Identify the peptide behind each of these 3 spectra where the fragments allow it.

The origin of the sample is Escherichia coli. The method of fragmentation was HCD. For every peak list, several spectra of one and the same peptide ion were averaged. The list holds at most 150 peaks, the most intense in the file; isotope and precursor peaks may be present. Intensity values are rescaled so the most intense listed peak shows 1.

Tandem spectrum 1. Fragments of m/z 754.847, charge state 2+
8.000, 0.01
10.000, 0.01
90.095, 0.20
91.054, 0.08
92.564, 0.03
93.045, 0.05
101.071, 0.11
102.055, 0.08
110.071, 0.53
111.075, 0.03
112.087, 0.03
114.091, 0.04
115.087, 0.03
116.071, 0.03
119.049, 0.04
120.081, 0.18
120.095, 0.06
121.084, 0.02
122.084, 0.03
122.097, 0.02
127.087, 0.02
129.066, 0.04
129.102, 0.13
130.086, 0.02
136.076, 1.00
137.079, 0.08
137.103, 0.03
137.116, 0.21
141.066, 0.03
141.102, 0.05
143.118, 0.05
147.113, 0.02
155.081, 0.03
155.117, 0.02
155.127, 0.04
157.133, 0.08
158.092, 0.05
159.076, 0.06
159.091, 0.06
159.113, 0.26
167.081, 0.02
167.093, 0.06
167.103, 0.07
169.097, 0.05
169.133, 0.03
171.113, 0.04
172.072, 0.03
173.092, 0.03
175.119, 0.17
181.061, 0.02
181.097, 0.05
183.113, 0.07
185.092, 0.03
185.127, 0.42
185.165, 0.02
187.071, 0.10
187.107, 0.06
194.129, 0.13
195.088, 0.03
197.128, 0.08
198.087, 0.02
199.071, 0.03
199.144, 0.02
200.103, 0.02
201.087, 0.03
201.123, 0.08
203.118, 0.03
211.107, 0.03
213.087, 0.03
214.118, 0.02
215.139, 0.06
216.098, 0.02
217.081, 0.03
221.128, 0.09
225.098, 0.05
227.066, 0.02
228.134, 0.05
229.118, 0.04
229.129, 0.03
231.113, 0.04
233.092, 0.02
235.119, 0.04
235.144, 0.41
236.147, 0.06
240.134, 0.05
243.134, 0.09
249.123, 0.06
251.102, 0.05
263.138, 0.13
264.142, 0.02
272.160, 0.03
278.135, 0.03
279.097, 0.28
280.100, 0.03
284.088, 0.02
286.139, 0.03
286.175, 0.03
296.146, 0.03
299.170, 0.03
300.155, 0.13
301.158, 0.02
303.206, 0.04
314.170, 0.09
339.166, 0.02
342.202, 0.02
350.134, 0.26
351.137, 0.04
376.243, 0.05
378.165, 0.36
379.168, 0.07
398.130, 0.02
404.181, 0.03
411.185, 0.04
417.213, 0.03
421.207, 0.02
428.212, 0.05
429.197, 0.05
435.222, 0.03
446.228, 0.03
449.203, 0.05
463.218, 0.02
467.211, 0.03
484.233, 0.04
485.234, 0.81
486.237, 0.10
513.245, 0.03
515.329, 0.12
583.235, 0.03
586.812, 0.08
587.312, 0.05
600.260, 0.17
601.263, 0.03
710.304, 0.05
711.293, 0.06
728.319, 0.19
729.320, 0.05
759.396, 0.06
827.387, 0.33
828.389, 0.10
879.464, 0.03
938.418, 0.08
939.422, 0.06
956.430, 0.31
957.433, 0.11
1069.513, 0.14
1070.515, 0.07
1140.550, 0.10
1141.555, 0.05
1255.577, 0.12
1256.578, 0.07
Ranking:
- VYDALEVQN(+0.98)GNER(+0.98) (prob. 50%)
- VYDALEVQ(+0.98)N(+0.98)GNER (prob. 25%)
- VYDALEVQ(+0.98)NGNER(+0.98) (prob. 5%)
Annotation (top candidate): 136.076: immonium Y, 235.144: a2, 378.165: b3, 263.138: b2, 101.071: immonium Q, 137.079: immonium Y isotope, 102.055: immonium E, 379.168: b3 isotope, 159.076: y1-NH3, 236.147: a2 isotope, 158.092: y1-H2O, 449.203: b4, 421.207: a4, 264.142: b2 isotope

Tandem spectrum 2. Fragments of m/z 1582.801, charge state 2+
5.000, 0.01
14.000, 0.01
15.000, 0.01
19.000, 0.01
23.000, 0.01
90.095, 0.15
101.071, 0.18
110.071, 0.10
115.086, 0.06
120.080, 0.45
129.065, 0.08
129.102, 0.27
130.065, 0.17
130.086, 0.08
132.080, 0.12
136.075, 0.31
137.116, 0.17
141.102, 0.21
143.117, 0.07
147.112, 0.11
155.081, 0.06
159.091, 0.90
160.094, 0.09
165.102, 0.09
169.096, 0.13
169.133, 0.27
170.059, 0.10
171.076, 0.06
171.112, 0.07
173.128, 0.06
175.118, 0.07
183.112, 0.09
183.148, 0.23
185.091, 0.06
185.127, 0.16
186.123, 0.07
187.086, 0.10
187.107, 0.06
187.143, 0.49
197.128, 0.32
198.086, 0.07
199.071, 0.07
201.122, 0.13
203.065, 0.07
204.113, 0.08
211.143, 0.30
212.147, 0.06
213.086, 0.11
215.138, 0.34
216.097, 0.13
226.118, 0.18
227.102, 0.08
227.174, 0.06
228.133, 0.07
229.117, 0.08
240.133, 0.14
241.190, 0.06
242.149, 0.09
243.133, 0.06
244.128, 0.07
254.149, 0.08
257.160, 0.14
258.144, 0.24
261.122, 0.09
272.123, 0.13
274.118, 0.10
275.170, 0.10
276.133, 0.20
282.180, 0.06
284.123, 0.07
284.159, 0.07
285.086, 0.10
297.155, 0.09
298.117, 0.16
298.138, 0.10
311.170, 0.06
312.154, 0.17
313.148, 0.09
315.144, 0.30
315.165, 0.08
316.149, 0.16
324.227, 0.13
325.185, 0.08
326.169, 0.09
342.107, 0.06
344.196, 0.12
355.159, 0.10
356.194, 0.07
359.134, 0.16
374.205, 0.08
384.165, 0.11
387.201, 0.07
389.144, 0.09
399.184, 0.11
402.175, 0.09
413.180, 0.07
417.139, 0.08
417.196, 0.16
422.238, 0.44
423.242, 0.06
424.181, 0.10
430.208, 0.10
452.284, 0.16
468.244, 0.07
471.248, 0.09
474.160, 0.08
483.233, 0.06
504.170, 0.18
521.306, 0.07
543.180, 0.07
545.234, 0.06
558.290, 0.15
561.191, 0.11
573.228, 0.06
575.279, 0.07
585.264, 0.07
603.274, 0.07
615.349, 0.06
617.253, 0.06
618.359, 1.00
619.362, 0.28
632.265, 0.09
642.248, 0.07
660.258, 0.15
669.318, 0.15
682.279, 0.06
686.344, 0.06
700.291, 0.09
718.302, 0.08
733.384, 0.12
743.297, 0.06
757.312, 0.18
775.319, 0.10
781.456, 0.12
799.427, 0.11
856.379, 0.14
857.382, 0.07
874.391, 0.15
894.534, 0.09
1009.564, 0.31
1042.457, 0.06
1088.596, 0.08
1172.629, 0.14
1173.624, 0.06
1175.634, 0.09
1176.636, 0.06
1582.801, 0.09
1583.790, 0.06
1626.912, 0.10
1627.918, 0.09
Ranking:
- TLSDWDGVWQSVYPLLQSGK(+58.01)LDPVFQK (prob. 90%)
Annotation: 618.359: y5, 159.091: immonium W, 187.143: a2, 120.080: immonium F, 422.238: y3, 215.138: b2, 197.128: b2-H2O, 136.075: immonium Y, 619.362: y5 isotope, 129.102: y1-H2O, 258.144: y2-NH3, 101.071: immonium Q, 757.312: b7-H2O, 504.170: internal SDWD, 312.154: internal DPV, 417.196: b4, 359.134: internal WDG, 452.284: internal PLLQ, 316.149: internal LSD, 874.391: b8, 257.160: y2-H2O, 856.379: b8-H2O, 272.123: internal DGV, 324.227: internal PLL, 733.384: y6, 344.196: internal PVF, 147.112: y1, 384.165: internal WQS-H2O, 399.184: b4-H2O, 275.170: y2, 298.138: internal LSD-H2O, 775.319: b7, 389.144: internal SDW, 700.291: b6-H2O, 1582.801: precursor++, 297.155: internal QSV-H2O, 160.094: immonium W isotope, 326.169: internal LDP, 402.175: internal WQS, 474.160: internal DWDG, 315.165: internal QSV, 374.205: internal YPL, 417.139: internal DWD, 718.302: b6, 130.086: y1-NH3, 521.306: y4, 857.382: b8-H2O isotope, 585.264: b5-H2O, 603.274: b5, 575.279: a5, 284.159: b3-H2O, 423.242: y3 isotope, 1042.457: b9-H2O

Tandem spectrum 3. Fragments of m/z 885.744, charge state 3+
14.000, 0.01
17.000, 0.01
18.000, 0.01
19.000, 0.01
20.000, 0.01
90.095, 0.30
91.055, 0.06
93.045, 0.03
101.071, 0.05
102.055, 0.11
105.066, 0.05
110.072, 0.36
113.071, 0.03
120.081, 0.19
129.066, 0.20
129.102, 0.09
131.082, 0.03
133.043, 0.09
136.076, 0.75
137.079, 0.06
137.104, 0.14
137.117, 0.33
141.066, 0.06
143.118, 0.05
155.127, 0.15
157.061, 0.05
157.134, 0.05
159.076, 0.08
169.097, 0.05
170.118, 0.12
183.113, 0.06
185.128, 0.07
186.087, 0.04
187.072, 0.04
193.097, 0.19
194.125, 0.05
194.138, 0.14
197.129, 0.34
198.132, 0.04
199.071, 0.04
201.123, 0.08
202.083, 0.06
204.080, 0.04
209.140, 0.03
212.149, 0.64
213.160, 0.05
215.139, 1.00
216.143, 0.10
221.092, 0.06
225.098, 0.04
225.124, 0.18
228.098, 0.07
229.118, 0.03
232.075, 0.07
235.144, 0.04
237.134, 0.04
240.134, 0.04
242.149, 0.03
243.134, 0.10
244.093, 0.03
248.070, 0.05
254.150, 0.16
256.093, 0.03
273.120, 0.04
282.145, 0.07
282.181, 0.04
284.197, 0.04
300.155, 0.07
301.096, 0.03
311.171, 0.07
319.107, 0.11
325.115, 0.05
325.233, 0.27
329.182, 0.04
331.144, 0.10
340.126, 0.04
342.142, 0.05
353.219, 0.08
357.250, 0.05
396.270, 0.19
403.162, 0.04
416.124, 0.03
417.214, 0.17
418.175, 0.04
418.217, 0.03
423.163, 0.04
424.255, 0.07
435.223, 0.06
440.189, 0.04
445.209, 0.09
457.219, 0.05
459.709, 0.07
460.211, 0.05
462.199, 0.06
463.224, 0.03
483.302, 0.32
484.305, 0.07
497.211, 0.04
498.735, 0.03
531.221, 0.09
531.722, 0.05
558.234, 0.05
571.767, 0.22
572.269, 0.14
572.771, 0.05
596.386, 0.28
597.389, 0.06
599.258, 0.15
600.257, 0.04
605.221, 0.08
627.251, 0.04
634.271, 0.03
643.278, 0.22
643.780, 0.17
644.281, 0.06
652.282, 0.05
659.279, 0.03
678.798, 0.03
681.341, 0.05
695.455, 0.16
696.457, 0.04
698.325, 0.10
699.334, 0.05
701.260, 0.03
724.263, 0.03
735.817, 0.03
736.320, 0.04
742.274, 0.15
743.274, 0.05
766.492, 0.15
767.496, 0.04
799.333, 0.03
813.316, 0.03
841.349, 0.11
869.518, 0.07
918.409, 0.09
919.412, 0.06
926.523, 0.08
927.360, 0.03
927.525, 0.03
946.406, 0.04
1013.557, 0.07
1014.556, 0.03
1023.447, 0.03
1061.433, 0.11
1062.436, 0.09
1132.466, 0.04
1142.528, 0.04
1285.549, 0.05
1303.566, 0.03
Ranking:
- EIGYVHS(+57.02)DM(+57.02)GFDANS(+57.02)CAVLSAIGK (prob. 40%)
- EIGYVHS(+57.02)D(+57.02)MGFDANS(+57.02)CAVLSAIGK (prob. 5%)
- EIGYVHS(+57.02)DMGFD(+57.02)ANS(+57.02)CAVLSAIGK (prob. 5%)
- EIGYVH(+57.02)S(+57.02)DMGFDANS(+57.02)CAVLSAIGK (prob. 5%)
Annotation (top candidate): 215.139: a2, 136.076: immonium Y, 110.072: immonium H, 120.081: immonium F, 225.124: b2-H2O, 102.055: a1, 319.107: internal S(+57.02)CA, 243.134: b2, 216.143: a2 isotope, 129.102: y1-H2O, 445.209: b4-H2O, 282.145: b3-H2O, 300.155: b3, 137.079: immonium Y isotope, 435.223: a4, 457.219: internal GYVH, 681.341: b6-H2O, 418.175: internal S(+57.02)CAV, 329.182: internal SAIG, 284.197: internal AVL, 242.149: internal AIG, 463.224: b4, 301.096: internal S(+57.02)CA-H2O